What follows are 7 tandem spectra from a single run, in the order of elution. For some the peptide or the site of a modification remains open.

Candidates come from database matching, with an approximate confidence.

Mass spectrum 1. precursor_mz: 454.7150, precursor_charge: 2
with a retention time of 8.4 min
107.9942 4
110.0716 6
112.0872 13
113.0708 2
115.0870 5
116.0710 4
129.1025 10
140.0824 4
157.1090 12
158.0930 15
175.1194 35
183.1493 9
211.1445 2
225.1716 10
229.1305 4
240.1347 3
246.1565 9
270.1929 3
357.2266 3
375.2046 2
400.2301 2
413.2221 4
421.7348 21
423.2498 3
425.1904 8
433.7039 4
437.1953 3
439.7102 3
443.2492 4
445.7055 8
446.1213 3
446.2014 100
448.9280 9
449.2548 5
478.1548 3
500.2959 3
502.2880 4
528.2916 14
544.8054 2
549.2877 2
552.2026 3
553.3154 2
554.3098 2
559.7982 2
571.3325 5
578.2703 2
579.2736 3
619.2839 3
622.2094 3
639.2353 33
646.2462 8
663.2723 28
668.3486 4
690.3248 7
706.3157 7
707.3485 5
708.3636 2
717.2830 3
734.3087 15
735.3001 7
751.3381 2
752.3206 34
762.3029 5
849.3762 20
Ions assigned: -
Sequences that fit: unassigned

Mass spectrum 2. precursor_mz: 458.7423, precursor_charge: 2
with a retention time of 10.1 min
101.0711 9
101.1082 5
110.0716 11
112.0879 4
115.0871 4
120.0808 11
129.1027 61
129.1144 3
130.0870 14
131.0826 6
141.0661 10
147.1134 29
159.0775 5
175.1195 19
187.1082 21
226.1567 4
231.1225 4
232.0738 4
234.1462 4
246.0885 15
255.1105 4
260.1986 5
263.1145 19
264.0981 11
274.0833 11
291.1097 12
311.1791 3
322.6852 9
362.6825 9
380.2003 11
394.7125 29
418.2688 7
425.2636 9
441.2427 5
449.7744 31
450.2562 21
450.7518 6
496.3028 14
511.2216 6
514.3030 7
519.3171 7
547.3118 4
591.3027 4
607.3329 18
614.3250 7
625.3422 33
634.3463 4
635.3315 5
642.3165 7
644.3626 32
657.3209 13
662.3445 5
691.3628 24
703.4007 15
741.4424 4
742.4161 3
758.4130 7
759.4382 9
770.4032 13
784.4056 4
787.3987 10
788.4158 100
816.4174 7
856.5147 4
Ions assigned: 147.1134: y1, 260.1986: y2, 418.2688: y4, 547.3118: y5, 644.3626: y6, 322.6852: y6 2+, 758.4130: y7, 159.0775: b2, 129.1027: y1-H2O, 130.0870: y1-NH3, 141.0661: b2-H2O, 255.1105: b3-H2O, 131.0826: a2, 101.1082: imm(K)
Sequences that fit:
* GTNPEASIK: 0.95
Modifications: none
Matched intensity: 25%
Protein match: UDP-N-acetylmuramoylalanine--D-glutamate ligase (murD, A0A1M6CCH0)

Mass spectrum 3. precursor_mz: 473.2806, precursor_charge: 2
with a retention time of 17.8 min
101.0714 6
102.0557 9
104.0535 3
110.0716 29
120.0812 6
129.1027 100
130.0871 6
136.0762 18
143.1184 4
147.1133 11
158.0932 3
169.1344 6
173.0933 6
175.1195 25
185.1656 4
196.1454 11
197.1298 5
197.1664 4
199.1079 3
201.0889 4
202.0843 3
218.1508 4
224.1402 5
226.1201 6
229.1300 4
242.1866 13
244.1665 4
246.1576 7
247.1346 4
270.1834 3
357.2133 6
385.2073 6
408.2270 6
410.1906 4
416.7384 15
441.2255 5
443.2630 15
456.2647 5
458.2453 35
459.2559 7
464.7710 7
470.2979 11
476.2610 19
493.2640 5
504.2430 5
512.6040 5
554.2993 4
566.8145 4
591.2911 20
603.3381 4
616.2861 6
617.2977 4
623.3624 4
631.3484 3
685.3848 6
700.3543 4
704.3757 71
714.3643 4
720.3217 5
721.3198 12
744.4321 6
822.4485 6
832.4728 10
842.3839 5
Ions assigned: -
Sequences that fit: unknown

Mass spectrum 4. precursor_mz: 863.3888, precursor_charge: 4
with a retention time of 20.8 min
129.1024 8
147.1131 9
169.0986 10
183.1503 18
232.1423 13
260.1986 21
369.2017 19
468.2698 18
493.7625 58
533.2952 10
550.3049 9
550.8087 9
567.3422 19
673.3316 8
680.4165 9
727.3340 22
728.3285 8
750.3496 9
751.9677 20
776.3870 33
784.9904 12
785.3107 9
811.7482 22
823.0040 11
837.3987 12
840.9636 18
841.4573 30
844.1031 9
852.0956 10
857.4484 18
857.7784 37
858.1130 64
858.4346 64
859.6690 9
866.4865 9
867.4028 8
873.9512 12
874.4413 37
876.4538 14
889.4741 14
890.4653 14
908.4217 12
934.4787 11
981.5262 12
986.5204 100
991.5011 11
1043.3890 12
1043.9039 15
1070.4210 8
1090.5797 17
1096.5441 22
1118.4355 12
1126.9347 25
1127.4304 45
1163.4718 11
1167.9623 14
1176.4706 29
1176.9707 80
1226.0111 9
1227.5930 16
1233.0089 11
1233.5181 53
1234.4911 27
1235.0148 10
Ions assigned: -
Sequences that fit: unknown

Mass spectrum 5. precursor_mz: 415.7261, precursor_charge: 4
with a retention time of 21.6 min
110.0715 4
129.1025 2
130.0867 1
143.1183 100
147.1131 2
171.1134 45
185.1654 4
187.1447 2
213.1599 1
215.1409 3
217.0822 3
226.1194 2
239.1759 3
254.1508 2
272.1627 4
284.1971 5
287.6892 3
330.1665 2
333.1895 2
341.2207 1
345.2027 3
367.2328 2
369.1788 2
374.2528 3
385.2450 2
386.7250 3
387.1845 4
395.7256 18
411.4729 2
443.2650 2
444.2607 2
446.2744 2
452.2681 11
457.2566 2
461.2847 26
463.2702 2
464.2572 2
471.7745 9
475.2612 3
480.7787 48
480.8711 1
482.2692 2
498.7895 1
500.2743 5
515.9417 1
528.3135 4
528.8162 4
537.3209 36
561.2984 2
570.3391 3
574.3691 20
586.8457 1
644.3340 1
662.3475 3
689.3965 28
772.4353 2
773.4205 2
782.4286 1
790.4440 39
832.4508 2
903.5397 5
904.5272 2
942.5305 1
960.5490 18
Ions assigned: -
Sequences that fit: no peptide assigned
Part of the spectrum fits: AVIGLTDISARK (3+, m/z 415.25): 147.1131: y1, 171.1134: b2, 284.1971: b3, 341.2207: b4, 374.2528: y3, 461.2847: y4, 574.3691: y5, 689.3965: y6, 790.4440: y7, 960.5490: y9

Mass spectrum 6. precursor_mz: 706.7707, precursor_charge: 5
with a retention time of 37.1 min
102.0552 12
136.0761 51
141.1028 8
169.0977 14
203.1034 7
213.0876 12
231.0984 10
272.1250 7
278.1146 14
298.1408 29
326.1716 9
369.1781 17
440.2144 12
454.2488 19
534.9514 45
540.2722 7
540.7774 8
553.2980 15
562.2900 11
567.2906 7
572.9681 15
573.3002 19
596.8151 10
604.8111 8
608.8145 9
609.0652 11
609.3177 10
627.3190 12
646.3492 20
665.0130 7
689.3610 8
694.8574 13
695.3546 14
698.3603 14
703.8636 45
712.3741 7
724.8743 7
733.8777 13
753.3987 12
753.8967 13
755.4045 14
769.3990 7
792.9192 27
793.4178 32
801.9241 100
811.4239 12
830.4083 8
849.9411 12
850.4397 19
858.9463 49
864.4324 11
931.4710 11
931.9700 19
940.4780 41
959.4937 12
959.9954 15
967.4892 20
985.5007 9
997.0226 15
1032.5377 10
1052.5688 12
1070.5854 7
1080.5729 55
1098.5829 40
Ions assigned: 609.3177: y4, 454.2488: y7 2+, 540.2722: y9 2+, 596.8151: y10 2+, 646.3492: y11 2+, 703.8636: y12 2+, 753.3987: y13 2+, 801.9241: y14 2+, 534.9514: y14 3+, 858.9463: y15 2+, 572.9681: y15 3+, 940.4780: y16 2+, 627.3190: y16 3+, 997.0226: y17 2+, 665.0130: y17 3+, 1032.5377: y18 2+, 712.3741: y19 3+, 811.4239: y22 3+, 231.0984: b2, 985.5007: b9, 1098.5829: b10, 698.3603: b13 2+, 733.8777: b14 2+, 769.3990: b15 2+, 694.8574: y12-H2O 2+, 695.3546: y12-NH3 2+, 792.9192: y14-H2O 2+, 793.4178: y14-NH3 2+, 849.9411: y15-H2O 2+, 850.4397: y15-NH3 2+, 931.4710: y16-H2O 2+, 931.9700: y16-NH3 2+, 213.0876: b2-H2O, 326.1716: b3-H2O, 967.4892: b9-H2O, 1080.5729: b10-H2O, 689.3610: b13-H2O 2+, 724.8743: b14-H2O 2+, 102.0552: a1, 203.1034: a2, 141.1028: int PA-CO, 169.0977: int PA, 272.1250: int AEA, 278.1146: int YN, 298.1408: int PAE, 369.1781: int PAEA, 136.0761: imm(Y), 540.7774: y9 2+ M+1, 573.3002: y15 3+ M+1, 753.8967: y13 2+ M+1
Sequences that fit:
* ETIDELRAGLPAEAALYNPVDVLGDGK[Acetyl]ADRYR: 0.99
Modifications: acetylation on K27
Matched intensity: 87%
Protein match: CoA-binding protein (GFC01_05605, A0A6N7IP32)

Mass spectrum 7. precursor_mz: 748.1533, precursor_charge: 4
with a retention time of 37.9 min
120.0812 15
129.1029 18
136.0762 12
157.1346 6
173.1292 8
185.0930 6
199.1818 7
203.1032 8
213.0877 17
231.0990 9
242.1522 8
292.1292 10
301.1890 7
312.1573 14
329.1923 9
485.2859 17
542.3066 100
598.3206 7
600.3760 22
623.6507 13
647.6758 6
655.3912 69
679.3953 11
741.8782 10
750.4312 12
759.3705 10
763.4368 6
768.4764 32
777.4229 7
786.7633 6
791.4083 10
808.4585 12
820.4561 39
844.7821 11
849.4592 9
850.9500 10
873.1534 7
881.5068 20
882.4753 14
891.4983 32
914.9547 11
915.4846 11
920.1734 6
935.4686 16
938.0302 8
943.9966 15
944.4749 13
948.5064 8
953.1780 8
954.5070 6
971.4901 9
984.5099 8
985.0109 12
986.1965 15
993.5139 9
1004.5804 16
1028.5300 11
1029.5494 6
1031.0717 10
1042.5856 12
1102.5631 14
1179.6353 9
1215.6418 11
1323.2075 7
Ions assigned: 600.3760: y6, 763.4368: y7, 820.4561: y8, 891.4983: y9, 1004.5804: y10, 954.5070: y27 3+, 292.1292: b2, 850.9500: b15 2+, 993.5139: b18 2+, 915.4846: b26 3+, 948.5064: b27 3+, 129.1029: y1-H2O, 943.9966: y18-H2O 2+, 944.4749: y18-NH3 2+, 935.4686: b17-NH3 2+, 984.5099: b18-H2O 2+, 985.0109: b18-NH3 2+, 242.1522: int LAG, 136.0762: imm(Y)
Sequences that fit:
* QYIPAVEKGVREAMQEGVLAGYPVTGVK: 0.90
Modifications: none
Matched intensity: 31%
Protein match: Elongation factor G (SAMN02745219_00901, A0A1M6DGA6)
Another precursor seems to contribute: LRPVDFTSEGIFMAGLAHGPK (3+, m/z 748.40): 301.1890: y3, 679.3953: y7, 750.4312: y8, 1102.5631: b10, 1215.6418: b11

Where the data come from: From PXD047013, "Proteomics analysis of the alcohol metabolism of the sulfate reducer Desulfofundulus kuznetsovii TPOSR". Biological source: Desulfofundulus sp. TPOSR. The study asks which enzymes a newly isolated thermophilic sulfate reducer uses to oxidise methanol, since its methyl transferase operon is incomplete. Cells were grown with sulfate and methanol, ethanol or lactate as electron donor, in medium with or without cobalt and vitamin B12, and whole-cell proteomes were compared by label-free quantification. Recorded for this sample: strain: TPOSR (DSM 110707); genome: GCF_011393055.1; material: cells; treatment: lactate (20 mM) as electron donor; time: mid-exponential phase. For digestion, trypsin was used. Precursors were fragmented using HCD; instrument: Orbitrap Exploris 480.